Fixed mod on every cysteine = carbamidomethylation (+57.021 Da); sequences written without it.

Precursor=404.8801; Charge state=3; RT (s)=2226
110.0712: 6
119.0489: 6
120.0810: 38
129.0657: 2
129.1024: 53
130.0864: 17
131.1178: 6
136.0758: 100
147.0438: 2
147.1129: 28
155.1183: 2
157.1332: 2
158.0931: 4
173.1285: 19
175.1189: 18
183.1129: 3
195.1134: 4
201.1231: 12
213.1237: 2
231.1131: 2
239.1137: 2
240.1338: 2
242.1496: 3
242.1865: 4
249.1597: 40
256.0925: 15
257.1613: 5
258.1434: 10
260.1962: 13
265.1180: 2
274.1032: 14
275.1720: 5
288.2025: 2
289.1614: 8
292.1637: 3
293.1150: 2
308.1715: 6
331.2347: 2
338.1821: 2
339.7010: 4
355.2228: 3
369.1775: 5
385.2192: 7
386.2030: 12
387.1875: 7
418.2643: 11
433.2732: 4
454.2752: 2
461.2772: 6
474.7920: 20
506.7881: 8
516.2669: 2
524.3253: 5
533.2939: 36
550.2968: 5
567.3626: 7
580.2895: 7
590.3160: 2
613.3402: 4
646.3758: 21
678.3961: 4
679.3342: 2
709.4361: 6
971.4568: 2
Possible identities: {"LKYEEFQQK": "firm, 99%"}
Molecular formula: C56H85N13O17; Theoretical neutral mass: 1211.6186 Da; Taxon: Solanum lycopersicum; Precursor neutral mass: 1211.618 Da
Fragment ions: 147.1129 is y1, 275.1720 is y2, 550.2968 is y4, 679.3342 is y5, 971.4568 is y7, 242.1865 is b2, 129.1024 is y1-H2O, 130.0864 is y1-NH3, 257.1613 is y2-H2O, 258.1434 is y2-NH3, 385.2192 is y3-H2O, 386.2030 is y3-NH3, 120.0810 is Imm-F, 136.0758 is Imm-Y

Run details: Sample source (organism): Solanum lycopersicum. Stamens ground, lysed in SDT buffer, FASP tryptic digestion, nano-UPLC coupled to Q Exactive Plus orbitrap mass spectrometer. Experimental condition: strain: Micro-Tom; material: stamens from 10 mm floral buds. For digestion, trypsin was used.